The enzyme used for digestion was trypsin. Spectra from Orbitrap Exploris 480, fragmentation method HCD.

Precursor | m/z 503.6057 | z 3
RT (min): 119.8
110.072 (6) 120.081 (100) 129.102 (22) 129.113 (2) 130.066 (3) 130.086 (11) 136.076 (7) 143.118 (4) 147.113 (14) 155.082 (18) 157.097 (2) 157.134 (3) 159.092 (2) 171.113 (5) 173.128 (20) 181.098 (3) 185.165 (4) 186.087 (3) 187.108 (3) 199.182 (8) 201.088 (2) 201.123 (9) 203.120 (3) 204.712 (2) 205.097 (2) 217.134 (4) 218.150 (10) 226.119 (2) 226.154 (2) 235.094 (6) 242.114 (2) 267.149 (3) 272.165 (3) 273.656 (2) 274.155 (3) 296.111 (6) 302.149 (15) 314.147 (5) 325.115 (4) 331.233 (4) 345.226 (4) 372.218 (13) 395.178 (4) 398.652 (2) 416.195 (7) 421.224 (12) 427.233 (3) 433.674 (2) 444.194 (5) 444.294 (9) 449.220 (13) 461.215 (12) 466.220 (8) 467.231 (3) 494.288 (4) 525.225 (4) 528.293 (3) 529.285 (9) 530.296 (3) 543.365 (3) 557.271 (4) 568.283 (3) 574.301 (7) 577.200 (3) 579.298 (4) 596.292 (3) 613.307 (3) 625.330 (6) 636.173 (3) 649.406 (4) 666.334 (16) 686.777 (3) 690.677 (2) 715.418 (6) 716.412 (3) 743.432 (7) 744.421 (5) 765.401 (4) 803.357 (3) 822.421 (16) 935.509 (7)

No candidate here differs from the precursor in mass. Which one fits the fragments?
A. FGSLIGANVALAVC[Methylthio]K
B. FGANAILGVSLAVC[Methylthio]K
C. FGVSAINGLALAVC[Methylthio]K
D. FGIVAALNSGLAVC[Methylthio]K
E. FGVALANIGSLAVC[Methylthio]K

Option B. b and y ions matched to peaks: 6 for A, 12 for B, 6 for C, 6 for D and 7 for E.

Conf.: 0.99
Explained peaks: immonium F 120.081; y(1)-18 129.102; y(8) 822.421; y(6) 666.334; y(1) 147.113; b(5) 461.215; y(1)-17 130.086; y(4) 466.220; b(6) 574.301; y(9) 935.509; y(2) 296.111; b(5)-17 444.194; internal-GANA 314.147; y(7) 765.401; y(5) 579.298; b(6)-17 557.271; y(3) 395.178; b(2) 205.097